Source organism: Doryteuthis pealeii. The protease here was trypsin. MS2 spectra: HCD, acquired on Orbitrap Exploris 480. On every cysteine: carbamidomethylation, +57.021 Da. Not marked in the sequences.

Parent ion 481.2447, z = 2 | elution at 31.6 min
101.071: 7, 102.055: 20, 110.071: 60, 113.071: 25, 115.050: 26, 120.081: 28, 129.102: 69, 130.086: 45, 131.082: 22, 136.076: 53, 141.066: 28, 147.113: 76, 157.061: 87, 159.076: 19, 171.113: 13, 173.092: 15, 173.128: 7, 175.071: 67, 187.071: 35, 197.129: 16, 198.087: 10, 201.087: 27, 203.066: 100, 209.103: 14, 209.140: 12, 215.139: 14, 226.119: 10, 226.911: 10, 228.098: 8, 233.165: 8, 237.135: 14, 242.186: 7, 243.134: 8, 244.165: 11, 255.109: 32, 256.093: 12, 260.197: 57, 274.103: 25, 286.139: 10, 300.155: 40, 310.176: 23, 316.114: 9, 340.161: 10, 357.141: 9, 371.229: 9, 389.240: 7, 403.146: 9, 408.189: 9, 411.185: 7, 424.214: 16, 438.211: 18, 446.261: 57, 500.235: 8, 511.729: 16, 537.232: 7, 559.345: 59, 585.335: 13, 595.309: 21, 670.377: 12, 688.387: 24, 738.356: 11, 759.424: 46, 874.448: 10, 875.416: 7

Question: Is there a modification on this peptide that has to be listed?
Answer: No reportable modification.

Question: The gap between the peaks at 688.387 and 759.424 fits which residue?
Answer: Subtraction gives 71.037, which matches the residue mass of alanine (A) (71.037).

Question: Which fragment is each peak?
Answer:
147.113  y1 +K
260.197  y2 +L
389.240  y3 +E
446.261  y4 +G
559.345  y5 +I
688.387  y6 +E
759.424  y7 +A
874.448  y8 +D
203.066  b2 +SD
274.103  b3 +A
403.146  b4 +E
129.102  y1-H2O
130.086  y1-NH3
242.186  y2-H2O
371.229  y3-H2O
670.377  y6-H2O
256.093  b3-H2O
175.071  a2
300.155  internal EIG
316.114  internal DAE
102.055  imm E

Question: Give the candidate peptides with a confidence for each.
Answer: SDAEIGELK
Match probability: 99%